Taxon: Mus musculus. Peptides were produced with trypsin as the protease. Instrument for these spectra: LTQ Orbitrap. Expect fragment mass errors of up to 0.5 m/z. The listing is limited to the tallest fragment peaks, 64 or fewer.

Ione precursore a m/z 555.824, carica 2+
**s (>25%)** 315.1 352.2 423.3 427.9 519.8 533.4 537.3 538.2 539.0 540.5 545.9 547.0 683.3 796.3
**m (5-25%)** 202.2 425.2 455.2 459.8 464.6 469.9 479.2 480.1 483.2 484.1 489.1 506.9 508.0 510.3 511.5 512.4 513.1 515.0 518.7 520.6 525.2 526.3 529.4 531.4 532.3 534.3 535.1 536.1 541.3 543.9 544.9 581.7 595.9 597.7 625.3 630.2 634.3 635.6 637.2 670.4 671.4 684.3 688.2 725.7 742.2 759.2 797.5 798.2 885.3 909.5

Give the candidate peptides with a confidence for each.
SNLIFLAGNR[+6.0201] - 0.99

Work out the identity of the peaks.
b3 at 315.1; y3 at 352.2; y4 at 423.3; b4 at 427.9; y8^2 at 455.2; y5 at 536.1; p-H2O^2 at 547.0; b6-H2O at 670.4; b6-NH3 at 671.4; y6 at 683.3; y6 iso1 at 684.3; b6 at 688.2; b7-NH3 at 742.2; b7 at 759.2; y7 at 796.3; y7 iso1 at 797.5; b8-H2O at 798.2; y8 at 909.5

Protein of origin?
Alanyl-tRNA editing protein Aarsd1 (Aarsd1, Q3THG9), residues 236 to 245; the same sequence is also encoded elsewhere (other genes: 1).

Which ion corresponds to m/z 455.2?
Ion: y8^2. m/z: 455.2. Corresponds to the last 8 residues (LIFLAGNR), charge 2+.

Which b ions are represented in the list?
b3, b4, b6 and b7.